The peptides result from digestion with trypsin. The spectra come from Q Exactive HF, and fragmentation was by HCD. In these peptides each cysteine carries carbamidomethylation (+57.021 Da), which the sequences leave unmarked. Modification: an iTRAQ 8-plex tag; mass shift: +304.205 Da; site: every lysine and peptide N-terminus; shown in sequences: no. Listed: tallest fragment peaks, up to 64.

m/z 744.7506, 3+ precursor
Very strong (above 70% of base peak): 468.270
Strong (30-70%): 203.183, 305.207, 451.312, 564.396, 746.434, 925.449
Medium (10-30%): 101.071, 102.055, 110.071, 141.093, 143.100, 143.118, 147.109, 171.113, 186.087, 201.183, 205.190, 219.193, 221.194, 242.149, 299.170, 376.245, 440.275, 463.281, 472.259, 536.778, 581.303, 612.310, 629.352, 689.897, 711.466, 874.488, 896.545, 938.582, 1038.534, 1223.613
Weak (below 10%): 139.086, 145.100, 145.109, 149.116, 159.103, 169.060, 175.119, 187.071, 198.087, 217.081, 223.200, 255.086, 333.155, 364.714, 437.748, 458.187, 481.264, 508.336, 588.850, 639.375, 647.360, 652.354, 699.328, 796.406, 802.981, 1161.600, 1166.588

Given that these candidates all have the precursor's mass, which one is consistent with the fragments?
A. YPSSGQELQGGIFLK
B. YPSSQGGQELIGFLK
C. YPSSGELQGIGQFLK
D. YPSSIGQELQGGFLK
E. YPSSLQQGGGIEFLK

C. Count of matched b and y ions: 8 for A, 5 for B, 11 for C, 6 for D and 5 for E.

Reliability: 99%
Interpreted peaks: Imm-Q 101.071, Imm-E 102.055, internal LQG 299.170, internal GQF 333.155, a1 440.275, y1 451.312, internal PSSGE 458.187, b1 468.270, y2 564.396, b3 652.354, y3 711.466, b5 796.406, y5 896.545, b6 925.449, b7 1038.534, b8 1166.588, b9 1223.613